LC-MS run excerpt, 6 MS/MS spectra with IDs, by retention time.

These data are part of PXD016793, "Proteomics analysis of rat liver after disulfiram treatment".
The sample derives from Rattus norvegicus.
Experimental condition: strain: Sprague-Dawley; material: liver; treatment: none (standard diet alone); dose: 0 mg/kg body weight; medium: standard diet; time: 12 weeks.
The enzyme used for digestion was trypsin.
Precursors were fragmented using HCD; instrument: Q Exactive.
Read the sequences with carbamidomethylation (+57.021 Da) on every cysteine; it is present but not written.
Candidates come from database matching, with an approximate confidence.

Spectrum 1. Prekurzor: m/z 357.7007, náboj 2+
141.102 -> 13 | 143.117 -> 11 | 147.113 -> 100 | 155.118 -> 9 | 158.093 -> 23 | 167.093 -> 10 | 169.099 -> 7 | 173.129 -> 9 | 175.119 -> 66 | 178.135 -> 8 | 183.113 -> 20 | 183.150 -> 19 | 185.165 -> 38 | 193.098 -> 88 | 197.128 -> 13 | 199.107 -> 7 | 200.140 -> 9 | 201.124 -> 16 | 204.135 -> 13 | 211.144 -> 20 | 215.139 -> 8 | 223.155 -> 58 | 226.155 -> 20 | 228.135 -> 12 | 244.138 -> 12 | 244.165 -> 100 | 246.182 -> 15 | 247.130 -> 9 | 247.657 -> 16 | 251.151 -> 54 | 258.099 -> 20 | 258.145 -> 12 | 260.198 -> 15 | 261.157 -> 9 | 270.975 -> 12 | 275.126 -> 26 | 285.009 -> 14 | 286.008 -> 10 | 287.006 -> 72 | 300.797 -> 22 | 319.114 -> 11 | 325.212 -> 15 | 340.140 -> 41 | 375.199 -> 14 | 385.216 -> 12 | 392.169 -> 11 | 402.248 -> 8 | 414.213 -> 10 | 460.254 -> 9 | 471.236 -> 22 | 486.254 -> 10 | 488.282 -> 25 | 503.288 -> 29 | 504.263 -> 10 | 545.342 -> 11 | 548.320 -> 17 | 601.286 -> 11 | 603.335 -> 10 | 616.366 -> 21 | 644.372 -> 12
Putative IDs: {"LPGWGGK": "strong"}
Modifications: none | Observed mass: 713.387 Da
Annotation:
y1+	147.113
a2+	183.150
y2+	204.135
b2+	211.144
y3+	261.157
y5+	504.263

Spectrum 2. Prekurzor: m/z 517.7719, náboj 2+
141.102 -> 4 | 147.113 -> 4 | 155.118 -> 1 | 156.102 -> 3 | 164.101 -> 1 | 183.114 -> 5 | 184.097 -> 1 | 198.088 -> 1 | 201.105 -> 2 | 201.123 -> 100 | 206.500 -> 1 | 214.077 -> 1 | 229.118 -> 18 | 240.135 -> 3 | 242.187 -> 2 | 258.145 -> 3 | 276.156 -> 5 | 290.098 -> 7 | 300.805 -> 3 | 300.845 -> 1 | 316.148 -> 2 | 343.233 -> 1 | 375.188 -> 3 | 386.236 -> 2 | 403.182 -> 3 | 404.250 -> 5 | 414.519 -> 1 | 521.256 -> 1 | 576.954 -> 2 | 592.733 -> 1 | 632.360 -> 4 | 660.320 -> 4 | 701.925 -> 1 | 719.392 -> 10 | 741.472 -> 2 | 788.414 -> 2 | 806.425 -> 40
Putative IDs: {"DLSSDIKEK": "very strong"}
Modifications: none | Observed mass: 1033.529 Da
Annotation:
y1+	147.113
a2+	201.123
b2+	229.118
internal IK	242.187
y2-H2O+	258.145
y2+	276.156
internal SSD	290.098
b3+	316.148
a4+	375.188
y3-H2O+	386.236
b4+	403.182
y3+	404.250
y5+	632.360
y6+	719.392
y7-H2O+	788.414
y7+	806.425

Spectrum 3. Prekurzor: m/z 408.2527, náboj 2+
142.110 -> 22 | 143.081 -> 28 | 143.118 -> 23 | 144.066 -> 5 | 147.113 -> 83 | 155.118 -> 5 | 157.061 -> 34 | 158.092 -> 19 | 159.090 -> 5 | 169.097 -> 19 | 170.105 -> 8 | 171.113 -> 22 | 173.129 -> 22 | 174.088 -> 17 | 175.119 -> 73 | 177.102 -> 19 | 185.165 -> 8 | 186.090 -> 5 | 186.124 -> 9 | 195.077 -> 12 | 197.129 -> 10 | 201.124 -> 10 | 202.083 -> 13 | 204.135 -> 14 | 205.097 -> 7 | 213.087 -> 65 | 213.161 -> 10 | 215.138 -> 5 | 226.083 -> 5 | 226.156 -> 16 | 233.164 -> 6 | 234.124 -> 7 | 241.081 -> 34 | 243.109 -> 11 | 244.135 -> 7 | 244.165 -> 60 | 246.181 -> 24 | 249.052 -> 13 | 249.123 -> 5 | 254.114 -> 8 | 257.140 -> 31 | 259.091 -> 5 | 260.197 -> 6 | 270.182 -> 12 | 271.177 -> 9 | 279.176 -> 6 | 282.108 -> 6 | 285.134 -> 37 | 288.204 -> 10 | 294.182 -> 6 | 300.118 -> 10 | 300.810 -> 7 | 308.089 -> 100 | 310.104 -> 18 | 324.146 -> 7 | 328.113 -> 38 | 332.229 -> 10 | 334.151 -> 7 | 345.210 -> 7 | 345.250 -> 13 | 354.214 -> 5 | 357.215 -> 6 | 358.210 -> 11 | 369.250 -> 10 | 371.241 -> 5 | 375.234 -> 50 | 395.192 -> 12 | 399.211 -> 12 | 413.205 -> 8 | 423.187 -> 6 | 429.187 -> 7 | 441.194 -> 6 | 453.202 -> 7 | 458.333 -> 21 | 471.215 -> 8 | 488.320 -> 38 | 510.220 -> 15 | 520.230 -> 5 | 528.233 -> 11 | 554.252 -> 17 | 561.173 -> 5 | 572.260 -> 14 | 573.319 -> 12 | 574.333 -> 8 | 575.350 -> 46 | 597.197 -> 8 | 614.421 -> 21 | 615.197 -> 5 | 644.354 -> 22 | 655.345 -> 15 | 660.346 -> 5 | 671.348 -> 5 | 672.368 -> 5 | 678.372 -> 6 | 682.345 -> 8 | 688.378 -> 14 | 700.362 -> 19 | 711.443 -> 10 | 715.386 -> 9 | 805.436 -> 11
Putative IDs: {"NSGVIVVK": "strong"}
Modifications: none | Observed mass: 814.491 Da
Annotation:
y1+	147.113
a2+	174.088
b2+	202.083
y2+	246.181
y3+	345.250
y4+	458.333
y6+	614.421
Probably mixed in: VAAAMPVR (2+), giving b2+ 171.113, y1+ 175.119, y3+ 371.241, y5+ 573.319, y6+ 644.354, y7+ 715.386

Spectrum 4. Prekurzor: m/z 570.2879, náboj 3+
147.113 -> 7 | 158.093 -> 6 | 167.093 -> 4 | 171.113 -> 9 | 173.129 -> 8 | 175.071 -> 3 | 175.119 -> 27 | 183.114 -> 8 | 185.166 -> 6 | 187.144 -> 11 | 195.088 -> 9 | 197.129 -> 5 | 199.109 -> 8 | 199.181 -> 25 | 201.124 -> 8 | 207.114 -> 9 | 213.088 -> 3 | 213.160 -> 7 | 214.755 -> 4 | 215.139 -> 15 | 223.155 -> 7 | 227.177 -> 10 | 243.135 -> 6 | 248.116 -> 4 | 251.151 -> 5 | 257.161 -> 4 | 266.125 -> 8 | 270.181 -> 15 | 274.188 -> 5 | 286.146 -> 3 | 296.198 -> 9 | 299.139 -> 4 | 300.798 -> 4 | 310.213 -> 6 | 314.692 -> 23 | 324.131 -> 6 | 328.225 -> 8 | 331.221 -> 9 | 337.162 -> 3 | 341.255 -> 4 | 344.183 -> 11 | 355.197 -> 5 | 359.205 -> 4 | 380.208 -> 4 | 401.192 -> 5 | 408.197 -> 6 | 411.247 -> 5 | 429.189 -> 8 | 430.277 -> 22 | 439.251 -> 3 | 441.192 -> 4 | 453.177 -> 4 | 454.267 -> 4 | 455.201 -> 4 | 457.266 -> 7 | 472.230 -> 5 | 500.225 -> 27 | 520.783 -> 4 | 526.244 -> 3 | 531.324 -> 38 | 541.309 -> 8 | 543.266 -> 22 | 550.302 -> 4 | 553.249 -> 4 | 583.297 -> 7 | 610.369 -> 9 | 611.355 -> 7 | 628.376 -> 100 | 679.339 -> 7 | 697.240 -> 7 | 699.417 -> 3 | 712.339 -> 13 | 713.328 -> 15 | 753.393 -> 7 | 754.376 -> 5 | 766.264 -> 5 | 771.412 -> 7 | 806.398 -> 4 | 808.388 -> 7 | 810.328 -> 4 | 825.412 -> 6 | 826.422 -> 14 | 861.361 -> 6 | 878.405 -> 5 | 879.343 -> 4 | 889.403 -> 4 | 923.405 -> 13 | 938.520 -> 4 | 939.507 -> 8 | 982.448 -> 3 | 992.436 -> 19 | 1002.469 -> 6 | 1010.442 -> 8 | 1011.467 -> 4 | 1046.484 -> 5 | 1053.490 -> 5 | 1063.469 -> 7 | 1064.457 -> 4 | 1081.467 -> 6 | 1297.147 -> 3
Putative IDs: {"LIGHEEEDSAPTGVVR": "very strong"}
Modifications: none | Observed mass: 1707.842 Da
Annotation:
y1-NH3+	158.093
internal GH-CO	167.093
internal IG	171.113
y1+	175.119
internal GH	195.088
internal PT	199.109
a2+	199.181
b2+	227.177
y2-NH3+	257.161
y2+	274.188
y6++	314.692
internal GHE	324.131
internal PTGV	355.197
y4+	430.277
internal PTGVV	454.267
y5+	531.324
b5+	550.302
y6-H2O+	610.369
y6-NH3+	611.355
y6+	628.376
b6+	679.339
y7+	699.417
y13++	713.328
b7+	808.388
b8+	923.405
a9+	982.448
b9-H2O+	992.436
b9+	1010.442
a10+	1053.490
b10-H2O+	1063.469
b10+	1081.467

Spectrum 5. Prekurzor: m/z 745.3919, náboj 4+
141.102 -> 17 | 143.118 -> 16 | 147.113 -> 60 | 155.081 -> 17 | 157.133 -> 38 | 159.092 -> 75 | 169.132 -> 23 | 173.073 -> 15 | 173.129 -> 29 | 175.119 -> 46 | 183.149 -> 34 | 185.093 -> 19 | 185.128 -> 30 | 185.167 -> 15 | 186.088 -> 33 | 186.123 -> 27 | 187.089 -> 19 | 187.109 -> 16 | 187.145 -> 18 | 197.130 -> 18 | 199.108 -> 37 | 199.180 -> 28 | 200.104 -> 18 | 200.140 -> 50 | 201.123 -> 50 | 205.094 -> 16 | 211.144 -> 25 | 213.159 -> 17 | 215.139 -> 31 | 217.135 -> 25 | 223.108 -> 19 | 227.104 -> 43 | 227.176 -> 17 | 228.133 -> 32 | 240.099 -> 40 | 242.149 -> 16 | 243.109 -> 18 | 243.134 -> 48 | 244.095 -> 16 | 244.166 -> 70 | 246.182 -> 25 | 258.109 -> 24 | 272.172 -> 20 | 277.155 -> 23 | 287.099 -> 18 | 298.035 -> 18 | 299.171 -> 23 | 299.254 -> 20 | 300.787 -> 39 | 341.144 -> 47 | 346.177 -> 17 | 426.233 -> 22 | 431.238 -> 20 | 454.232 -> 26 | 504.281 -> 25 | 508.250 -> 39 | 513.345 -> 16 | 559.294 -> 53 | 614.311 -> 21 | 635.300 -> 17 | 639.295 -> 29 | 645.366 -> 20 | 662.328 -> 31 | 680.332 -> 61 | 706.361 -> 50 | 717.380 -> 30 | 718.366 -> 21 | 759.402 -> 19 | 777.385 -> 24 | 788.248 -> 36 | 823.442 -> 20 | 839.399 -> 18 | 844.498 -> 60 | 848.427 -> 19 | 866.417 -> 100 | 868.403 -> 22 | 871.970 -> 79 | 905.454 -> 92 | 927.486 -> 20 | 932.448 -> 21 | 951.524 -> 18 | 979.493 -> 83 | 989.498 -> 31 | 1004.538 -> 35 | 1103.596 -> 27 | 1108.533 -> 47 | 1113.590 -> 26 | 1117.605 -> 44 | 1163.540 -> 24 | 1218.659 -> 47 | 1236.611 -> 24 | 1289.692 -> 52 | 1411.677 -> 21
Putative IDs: {"NVDHTLWLEQPENIATCIALRPYPK": "strong"}
Modifications: only the fixed ones | Observed mass: 2977.538 Da
Annotation:
y1+	147.113
W immonium	159.092
a2+	186.123
y2+	244.166
internal NIA	299.171
internal PEN	341.144
internal PENI	454.232
y4+	504.281
y11++	645.366
b6-H2O+	662.328
b6+	680.332
y14++	823.442
y7+	844.498
b7+	866.417
y15++	871.970
y16-NH3++	927.486
b8+	979.493
b9+	1108.533
y9+	1117.605
y10+	1218.659
b10+	1236.611
y11+	1289.692

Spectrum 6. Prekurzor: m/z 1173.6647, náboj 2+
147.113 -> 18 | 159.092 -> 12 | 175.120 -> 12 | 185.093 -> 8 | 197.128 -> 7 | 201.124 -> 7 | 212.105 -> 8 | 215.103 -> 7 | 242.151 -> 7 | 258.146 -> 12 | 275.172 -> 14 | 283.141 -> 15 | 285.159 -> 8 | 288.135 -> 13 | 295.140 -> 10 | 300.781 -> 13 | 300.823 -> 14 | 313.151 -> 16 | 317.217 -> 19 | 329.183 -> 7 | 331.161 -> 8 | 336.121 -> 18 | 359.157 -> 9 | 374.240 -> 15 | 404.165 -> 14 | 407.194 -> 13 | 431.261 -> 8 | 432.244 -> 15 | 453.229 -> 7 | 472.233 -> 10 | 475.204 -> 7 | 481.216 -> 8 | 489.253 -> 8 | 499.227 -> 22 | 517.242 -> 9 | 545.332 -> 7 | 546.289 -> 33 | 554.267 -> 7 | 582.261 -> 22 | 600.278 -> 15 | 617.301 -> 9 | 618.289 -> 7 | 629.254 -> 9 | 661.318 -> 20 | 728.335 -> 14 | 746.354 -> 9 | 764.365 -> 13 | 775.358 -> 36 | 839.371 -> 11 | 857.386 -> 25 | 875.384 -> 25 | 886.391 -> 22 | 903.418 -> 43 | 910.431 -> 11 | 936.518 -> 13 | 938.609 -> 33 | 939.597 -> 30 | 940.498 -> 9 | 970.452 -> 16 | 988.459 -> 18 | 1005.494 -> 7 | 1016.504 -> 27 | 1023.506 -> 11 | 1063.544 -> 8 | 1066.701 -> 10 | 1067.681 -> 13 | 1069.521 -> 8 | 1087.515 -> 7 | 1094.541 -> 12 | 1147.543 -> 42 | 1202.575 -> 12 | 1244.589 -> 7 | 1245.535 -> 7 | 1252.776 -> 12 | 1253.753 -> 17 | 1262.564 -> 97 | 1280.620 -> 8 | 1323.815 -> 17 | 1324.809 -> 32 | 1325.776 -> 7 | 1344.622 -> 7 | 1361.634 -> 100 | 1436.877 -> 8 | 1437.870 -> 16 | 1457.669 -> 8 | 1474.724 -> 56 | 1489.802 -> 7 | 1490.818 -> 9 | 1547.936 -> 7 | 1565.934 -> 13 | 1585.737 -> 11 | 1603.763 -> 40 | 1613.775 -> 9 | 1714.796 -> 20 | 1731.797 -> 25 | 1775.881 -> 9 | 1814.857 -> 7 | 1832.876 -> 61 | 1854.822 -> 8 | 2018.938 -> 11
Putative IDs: {"YGDVFSLQIAWKPVVVINGLK": "strong"}
Modifications: none | Observed mass: 2345.315 Da
Annotation:
y1+	147.113
W immonium	159.092
y3+	317.217
b3+	336.121
y4+	431.261
b5+	582.261
b7-H2O+	764.365
b8+	910.431
y9+	938.609
b9-H2O+	1005.494
b9+	1023.506
y10+	1066.701
b10+	1094.541
y11+	1252.776
b11+	1280.620
y12+	1323.815
y13+	1436.877
y14-NH3+	1547.936